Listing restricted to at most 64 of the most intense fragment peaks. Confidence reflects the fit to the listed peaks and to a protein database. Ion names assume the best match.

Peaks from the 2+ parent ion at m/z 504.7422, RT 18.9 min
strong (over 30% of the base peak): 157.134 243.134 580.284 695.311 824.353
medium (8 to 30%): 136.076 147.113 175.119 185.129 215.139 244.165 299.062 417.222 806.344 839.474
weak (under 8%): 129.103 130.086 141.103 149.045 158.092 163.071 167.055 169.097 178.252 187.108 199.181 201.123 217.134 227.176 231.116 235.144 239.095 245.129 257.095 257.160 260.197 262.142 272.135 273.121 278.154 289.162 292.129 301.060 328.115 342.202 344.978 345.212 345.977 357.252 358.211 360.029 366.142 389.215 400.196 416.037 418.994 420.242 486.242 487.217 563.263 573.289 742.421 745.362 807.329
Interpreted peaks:
  136.076 imm(Y)
  157.134 a2
  158.092 y1-NH3
  175.119 y1
  185.129 b2
  215.139 internal-IE-CO
  243.134 internal-IE
  272.135 y2-NH3
  289.162 y2
  292.129 internal-YQ
  400.196 y3-NH3
  417.222 y3
  563.263 y4-NH3
  580.284 y4
  695.311 y5
  806.344 y6-H2O
  807.329 y6-NH3
  824.353 y6
Sequences that fit:
#1 AIEDYQNR (confident, 99%)
Calculated mass: 1007.4672 Da
Cleavages seen: 6 of 7
Protein's organism: Moorella thermoacetica

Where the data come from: The biological source of the sample is Moorella thermoacetica ATCC 39073. Experimental condition: strain: ATCC 39073. Protein digestion was performed with trypsin. Fragmentation was carried out by HCD, with Orbitrap Fusion Lumos as the instrument.